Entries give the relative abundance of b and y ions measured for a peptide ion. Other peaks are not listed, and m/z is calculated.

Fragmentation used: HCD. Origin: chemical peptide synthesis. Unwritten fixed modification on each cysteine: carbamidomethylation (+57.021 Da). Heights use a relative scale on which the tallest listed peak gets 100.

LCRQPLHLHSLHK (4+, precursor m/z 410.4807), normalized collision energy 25
147.113 19 y(1)
215.615 2 b(3)^2
242.648 5 y(4)^2
274.122 5 b(2)
279.644 12 b(4)^2
284.172 5 y(2)
311.177 7 y(5)^2
328.171 10 b(5)^2
361.214 7 y(9)^3
367.719 5 y(6)^2
384.713 4 b(6)^2
385.878 7 b(9)^3
397.256 3 y(3)
430.223 6 b(3)
436.248 26 y(7)^2
453.242 17 b(7)^2
455.934 16 y(11)^3
484.288 17 y(4)
492.791 5 y(8)^2
498.270 16 b(12)^3
509.277 100 y(12)^3
509.784 8 b(8)^2
541.317 17 y(9)^2
558.282 13 b(4)
578.314 5 b(9)^2
621.347 12 y(5)
621.830 11 b(10)^2
655.334 7 b(5)
678.372 8 b(11)^2
734.431 9 y(6)
768.419 6 b(6)
871.490 2 y(7)
905.477 4 b(7)
1018.561 2 b(8)
1242.652 2 b(10)

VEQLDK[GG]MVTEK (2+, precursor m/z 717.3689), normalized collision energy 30
147.113 27 y(1)
229.118 61 b(2)
276.155 18 y(2)
357.177 75 b(3)
377.203 76 y(3)
425.229 6 y(6)^2
470.261 8 b(4)
476.271 36 y(4)
482.742 6 y(7)^2
539.284 7 y(8)^2
585.288 10 b(5)
603.313 19 y(9)^2
607.312 43 y(5)
667.835 19 y(10)^2
827.426 4 b(6)
849.450 43 y(6)
958.466 9 b(7)
964.477 100 y(7)
1057.535 8 b(8)
1077.561 88 y(8)
1158.582 2 b(9)
1205.620 44 y(9)
1334.662 6 y(10)

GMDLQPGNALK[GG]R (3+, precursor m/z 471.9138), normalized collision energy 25
175.119 7 y(1)
189.069 18 b(2)
301.193 2 y(4)^2
304.096 25 b(3)
417.180 7 b(4)
417.257 11 y(2)
435.251 100 y(7)^2
499.281 10 y(8)^2
530.341 14 y(3)
545.239 7 b(5)
555.823 3 y(9)^2
601.378 12 y(4)
613.336 17 y(10)^2
715.421 10 y(5)
772.442 12 y(6)
869.495 97 y(7)
997.554 2 y(8)

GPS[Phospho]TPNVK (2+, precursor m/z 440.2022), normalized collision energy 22
147.113 21 y(1)
155.081 54 b(2)
229.142 3 y(4)^2
246.181 7 y(2)
322.080 28 b(3)
360.224 4 y(3)
411.691 54 y(7)^2
423.128 4 b(4)
457.277 100 y(4)
558.325 50 y(5)
634.223 3 b(6)
725.323 39 y(6)
733.292 4 b(7)